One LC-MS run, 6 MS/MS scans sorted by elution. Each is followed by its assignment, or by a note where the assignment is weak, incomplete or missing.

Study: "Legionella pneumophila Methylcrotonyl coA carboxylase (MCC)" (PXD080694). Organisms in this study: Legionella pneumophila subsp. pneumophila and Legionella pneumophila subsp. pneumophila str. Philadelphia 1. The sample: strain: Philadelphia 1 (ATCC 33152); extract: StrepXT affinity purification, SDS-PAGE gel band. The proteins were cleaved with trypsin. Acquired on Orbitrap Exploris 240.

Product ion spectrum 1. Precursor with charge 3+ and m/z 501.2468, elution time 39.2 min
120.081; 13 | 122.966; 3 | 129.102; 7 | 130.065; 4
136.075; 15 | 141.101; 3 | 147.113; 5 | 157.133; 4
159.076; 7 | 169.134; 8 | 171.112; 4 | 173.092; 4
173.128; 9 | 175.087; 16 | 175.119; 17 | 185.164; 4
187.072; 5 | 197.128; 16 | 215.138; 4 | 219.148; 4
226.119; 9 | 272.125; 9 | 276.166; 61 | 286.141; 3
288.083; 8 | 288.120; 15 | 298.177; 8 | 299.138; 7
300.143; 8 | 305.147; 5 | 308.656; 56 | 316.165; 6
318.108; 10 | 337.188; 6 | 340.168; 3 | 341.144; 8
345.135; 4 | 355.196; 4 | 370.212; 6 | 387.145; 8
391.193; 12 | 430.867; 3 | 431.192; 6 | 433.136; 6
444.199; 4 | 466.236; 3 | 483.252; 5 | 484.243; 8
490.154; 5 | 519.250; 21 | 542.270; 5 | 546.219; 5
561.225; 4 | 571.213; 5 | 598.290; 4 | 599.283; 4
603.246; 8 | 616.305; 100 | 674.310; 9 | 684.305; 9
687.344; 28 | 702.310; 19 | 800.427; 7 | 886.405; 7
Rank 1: LW[Oxidation]DDGVIAPQDTR (confidence 75%); alternatively none of these (confidence 25%)
Identified fragments:
ion	m/z
y1	175.119
int(PQ)	226.119
int(DGV)	272.125
y2	276.166
int(DDG)	288.083
y5-17^2	300.143
y5^2	308.656
b2	316.165
int(W[Oxidation]D)	318.108
int(PQD)	341.144
y3	391.193
b3	431.192
int(W[Oxidation]DD)	433.136
int(W[Oxidation]DDG)	490.154
y4	519.250
b4	546.219
y5-18	598.290
y5-17	599.283
b5	603.246
y5	616.305
a6	674.310
b6-18	684.305
y6	687.344
b6	702.310
y7	800.427

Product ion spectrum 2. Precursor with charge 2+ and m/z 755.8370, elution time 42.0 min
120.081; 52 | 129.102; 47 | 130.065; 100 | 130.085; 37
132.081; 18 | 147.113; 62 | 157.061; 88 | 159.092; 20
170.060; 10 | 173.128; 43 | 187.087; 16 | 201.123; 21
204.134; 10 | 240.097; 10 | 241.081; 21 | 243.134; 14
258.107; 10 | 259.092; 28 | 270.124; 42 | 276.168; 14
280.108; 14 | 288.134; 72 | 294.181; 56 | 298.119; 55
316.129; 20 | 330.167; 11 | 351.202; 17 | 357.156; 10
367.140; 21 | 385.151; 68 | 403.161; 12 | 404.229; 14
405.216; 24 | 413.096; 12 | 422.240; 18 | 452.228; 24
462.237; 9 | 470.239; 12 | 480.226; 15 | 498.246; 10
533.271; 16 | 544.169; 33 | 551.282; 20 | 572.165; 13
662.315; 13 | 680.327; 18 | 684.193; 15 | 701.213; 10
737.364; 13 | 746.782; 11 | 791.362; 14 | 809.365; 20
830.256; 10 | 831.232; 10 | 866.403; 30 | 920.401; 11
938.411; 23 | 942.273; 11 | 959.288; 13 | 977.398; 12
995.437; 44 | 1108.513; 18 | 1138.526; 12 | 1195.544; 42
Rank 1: EWSLE[Carbamidomethyl]EEEQFK (confidence 60%); alternatively none of these (confidence 40%)
Identified fragments:
ion	m/z
imm F	120.081
y1-18	129.102
y1-17	130.085
y1	147.113
imm W	159.092
int(SL-28)	173.128
int(SL)	201.123
int(EQ-18)	240.097
int(EE-18)	241.081
int(EQ)	258.107
int(EE)	259.092
y2-18	276.168
a2	288.134
y2	294.181
b2-18	298.119
b2	316.129
b3-18	385.151
b3	403.161
y3-18	404.229
y3-17	405.216
y3	422.240
y4-18	533.271
y4	551.282
y5-18	662.315
y5	680.327
y6-18	791.362
y6	809.365
y7	995.437
y8	1108.513
y9	1195.544

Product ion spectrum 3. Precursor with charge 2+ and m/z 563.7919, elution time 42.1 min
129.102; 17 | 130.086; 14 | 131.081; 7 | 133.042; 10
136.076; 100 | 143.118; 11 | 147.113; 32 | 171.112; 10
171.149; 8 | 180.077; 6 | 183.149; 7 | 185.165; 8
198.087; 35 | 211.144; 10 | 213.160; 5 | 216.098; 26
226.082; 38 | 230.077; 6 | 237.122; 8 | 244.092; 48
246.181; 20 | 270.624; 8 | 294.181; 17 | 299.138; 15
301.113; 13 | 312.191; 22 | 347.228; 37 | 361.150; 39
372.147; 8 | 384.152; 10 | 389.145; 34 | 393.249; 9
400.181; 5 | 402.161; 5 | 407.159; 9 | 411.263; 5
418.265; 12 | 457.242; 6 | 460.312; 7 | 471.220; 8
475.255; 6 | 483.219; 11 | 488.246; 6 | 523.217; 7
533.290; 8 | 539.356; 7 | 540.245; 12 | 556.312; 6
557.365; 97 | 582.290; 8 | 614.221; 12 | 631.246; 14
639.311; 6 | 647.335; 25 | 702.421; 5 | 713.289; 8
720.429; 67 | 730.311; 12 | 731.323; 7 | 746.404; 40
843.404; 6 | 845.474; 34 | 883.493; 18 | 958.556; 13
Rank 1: [Formyl]-GGTYYPLTVK (confidence 80%); alternatively GGT[Formyl]YYPLTVK (confidence 10%)
The fragments leave the site open.
Identified fragments for the first candidate:
ion	m/z
y1-18	129.102
y1-17	130.086
imm Y	136.076
y1	147.113
int(PL-28)	183.149
int(PL)	211.144
a3	216.098
b3-18	226.082
b3	244.092
y2	246.181
int(PLT-18)	294.181
int(PLT)	312.191
y3	347.228
b4-18	389.145
b4	407.159
int(PLTV)	411.263
y4	460.312
int(YPLT)	475.255
y5-18	539.356
y5	557.365
y6-18	702.421
y6	720.429
y7	883.493

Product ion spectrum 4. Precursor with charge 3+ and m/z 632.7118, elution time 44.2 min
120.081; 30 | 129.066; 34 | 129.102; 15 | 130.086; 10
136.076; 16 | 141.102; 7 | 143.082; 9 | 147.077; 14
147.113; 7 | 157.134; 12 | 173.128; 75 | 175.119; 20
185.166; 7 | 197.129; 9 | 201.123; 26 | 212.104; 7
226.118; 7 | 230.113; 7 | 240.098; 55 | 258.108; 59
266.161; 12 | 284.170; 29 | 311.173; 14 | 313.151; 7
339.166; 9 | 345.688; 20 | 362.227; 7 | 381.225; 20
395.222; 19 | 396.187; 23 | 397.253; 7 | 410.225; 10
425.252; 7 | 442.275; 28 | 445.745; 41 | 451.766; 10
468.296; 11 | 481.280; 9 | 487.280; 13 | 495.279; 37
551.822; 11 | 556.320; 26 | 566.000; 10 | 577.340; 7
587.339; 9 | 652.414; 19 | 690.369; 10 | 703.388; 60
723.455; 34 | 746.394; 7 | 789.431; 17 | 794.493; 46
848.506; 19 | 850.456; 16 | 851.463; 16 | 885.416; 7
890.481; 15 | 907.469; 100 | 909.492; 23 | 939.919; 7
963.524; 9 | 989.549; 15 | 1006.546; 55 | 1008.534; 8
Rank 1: SLPQHK[Carbamidomethyl]AAVIAAAIALHK (confidence 45%); alternatively SLPQH[Carbamidomethyl]KAAVIAAAIALHK (confidence 25%); alternatively none of these (confidence 30%)
The fragments leave the site open.
Identified fragments for the first candidate:
ion	m/z
y1-18	129.102
y1-17	130.086
y1	147.113
a2	173.128
b2	201.123
y2-18	266.161
y2	284.170
y7^2	362.227
y3	397.253
b7^2	410.225
b8^2	445.745
y4	468.296
b9^2	495.279
b10^2	551.822
y16^3	566.000
b11^2	587.339
y6	652.414
int(PQHK[Carbamidomethyl]AA)	690.369
y7	723.455
y8	794.493
y16^2	848.506
b8	890.481
b9	989.549

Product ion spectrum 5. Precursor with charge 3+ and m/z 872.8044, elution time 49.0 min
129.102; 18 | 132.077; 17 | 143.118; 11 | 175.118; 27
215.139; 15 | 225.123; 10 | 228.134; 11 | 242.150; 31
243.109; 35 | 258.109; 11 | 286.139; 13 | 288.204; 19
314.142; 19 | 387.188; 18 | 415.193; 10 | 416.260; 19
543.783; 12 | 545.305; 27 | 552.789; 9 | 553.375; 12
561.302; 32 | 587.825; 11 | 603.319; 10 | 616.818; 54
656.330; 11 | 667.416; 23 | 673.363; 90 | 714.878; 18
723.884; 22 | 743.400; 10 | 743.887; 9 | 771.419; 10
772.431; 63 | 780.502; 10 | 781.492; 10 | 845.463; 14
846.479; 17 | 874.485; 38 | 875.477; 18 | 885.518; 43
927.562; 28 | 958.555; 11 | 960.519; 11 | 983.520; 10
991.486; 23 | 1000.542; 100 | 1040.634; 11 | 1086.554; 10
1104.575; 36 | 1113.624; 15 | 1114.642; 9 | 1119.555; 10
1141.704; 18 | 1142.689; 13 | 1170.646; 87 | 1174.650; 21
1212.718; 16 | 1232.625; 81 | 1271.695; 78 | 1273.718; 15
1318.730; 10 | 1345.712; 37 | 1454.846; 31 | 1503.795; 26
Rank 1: LQVEH[Carbamidomethyl]PITEQITGIDLVQEQIR (confidence 50%); alternatively LQVE[Carbamidomethyl]HPITEQITGIDLVQEQIR (confidence 20%); alternatively none of these (confidence 30%)
The fragments leave the site open.
Identified fragments for the first candidate:
ion	m/z
y1	175.118
int(IT)	215.139
b2-17	225.123
int(QV)	228.134
b2	242.150
int(EQ)	258.109
int(GID)	286.139
y2	288.204
int(TGID)	387.188
y3	416.260
b9-18^2	543.783
y4	545.305
b9^2	552.789
b10^2	616.818
y5-17	656.330
y5	673.363
b12-18^2	714.878
b12^2	723.884
b13-17^2	743.887
y6	772.431
a7	846.479
b7	874.485
y7	885.518
y8-17	983.520
y8	1000.542
b9-18	1086.554
b9	1104.575
y9	1113.624
y10	1170.646
b10	1232.625
y11	1271.695
b11	1345.712
b13	1503.795

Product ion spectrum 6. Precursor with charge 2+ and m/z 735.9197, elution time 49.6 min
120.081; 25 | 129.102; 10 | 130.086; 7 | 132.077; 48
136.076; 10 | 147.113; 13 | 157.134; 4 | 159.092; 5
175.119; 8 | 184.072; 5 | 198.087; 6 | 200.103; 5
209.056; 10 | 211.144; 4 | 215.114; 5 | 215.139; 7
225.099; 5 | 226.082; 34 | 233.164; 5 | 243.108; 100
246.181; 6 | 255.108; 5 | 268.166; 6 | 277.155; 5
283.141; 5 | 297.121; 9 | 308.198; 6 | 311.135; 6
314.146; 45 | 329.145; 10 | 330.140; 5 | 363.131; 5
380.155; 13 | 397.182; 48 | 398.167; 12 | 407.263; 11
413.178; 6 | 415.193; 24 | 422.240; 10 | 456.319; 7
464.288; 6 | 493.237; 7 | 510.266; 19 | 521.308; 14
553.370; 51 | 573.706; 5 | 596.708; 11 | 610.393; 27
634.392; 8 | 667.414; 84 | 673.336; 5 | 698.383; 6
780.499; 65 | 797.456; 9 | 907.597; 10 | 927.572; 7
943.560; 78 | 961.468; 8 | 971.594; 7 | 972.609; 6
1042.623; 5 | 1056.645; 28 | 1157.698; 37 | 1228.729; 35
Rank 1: unknown